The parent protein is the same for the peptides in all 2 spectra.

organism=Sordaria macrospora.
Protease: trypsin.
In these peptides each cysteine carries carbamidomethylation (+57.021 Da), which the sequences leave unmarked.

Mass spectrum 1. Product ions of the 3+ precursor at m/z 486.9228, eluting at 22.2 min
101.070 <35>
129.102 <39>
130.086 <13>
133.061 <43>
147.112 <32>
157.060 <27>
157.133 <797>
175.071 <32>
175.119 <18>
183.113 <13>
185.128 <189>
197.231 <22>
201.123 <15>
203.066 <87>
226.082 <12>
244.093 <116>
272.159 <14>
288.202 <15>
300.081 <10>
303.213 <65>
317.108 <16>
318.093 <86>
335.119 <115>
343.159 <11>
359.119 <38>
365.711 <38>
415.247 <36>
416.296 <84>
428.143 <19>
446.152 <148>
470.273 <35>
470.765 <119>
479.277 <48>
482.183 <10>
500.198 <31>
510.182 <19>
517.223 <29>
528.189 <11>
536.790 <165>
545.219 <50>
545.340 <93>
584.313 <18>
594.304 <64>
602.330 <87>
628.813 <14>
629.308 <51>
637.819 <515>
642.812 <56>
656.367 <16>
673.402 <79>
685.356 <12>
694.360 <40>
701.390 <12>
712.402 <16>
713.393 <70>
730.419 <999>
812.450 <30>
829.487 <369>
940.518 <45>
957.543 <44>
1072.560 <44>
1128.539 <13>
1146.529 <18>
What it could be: {"ALSDDQVGQELRK": "99%"}
Explained peaks: [(101.070, "Q immonium"), (129.102, "y1-H2O"), (130.086, "y1-NH3"), (147.112, "y1"), (157.133, "a2"), (175.071, "internal SD-CO"), (183.113, "internal LS-H2O"), (185.128, "b2"), (201.123, "internal LS"), (203.066, "internal SD"), (244.093, "internal DQ"), (272.159, "b3"), (300.081, "internal SDD-H2O"), (303.213, "y2"), (318.093, "internal SDD"), (343.159, "internal DQV"), (359.119, "internal DDQ"), (365.711, "y6^2"), (415.247, "y7^2"), (416.296, "y3"), (446.152, "internal SDDQ"), (470.273, "y8-H2O^2"), (470.765, "y8-NH3^2"), (479.277, "y8^2"), (536.790, "y9^2"), (545.340, "y4"), (594.304, "y10^2"), (628.813, "y11-H2O^2"), (629.308, "y11-NH3^2"), (637.819, "y11^2"), (656.367, "y5-NH3"), (673.402, "y5"), (685.356, "y12-H2O^2"), (694.360, "y12^2"), (712.402, "y6-H2O"), (713.393, "y6-NH3"), (730.419, "y6"), (829.487, "y7"), (940.518, "y8-NH3"), (957.543, "y8")]

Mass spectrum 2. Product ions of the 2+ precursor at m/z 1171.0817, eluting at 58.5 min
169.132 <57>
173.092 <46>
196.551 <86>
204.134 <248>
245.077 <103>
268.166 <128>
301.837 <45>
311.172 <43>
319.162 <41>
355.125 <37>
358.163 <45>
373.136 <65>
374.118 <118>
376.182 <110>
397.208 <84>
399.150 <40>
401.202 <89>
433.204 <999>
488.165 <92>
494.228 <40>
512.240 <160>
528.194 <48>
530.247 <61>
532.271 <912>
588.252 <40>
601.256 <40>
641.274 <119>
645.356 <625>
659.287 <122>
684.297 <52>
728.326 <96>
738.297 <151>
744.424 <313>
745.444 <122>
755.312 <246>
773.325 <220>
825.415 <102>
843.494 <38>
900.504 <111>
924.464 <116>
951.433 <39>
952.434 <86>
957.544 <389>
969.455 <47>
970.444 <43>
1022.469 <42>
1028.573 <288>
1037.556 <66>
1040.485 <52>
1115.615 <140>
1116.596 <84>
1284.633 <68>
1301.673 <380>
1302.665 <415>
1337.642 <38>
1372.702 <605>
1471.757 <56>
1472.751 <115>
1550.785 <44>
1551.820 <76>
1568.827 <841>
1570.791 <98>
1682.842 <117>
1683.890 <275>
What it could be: {"ATIDEENPVAEGSAGGVVIVGGN(+0.98)GK": "98%"}
Explained peaks: [(173.092, "b2"), (204.134, "y2"), (245.077, "internal DE"), (268.166, "b3-H2O"), (311.172, "internal NPV"), (319.162, "y3"), (355.125, "internal EEN-H2O"), (358.163, "internal IDE"), (373.136, "internal EEN"), (374.118, "internal DEE"), (376.182, "y4"), (397.208, "internal PVAE"), (401.202, "b4"), (433.204, "y5"), (488.165, "internal DEEN"), (512.240, "b5-H2O"), (530.247, "b5"), (532.271, "y6"), (641.274, "b6-H2O"), (645.356, "y7"), (659.287, "b6"), (744.424, "y8"), (755.312, "b7-H2O"), (773.325, "b7"), (843.494, "y9"), (900.504, "y10"), (951.433, "b9-H2O"), (952.434, "b9-NH3"), (957.544, "y11"), (969.455, "b9"), (1022.469, "b10-H2O"), (1028.573, "y12"), (1040.485, "b10"), (1115.615, "y13"), (1284.633, "y15-NH3"), (1301.673, "y15"), (1372.702, "y16"), (1471.757, "y17"), (1551.820, "y18-NH3"), (1568.827, "y18")]

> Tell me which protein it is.
Vacuolar ATP synthase subunit E (SMACR_05215, A0A8S8ZQT9).

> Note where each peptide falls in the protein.
ALSDDQVGQELRK (6-18), ATIDEENPVAEGSAGGVVIVGGNGK (169-193).

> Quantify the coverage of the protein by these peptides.
Residues covered: 38; residues in the protein: 230; coverage: 17%.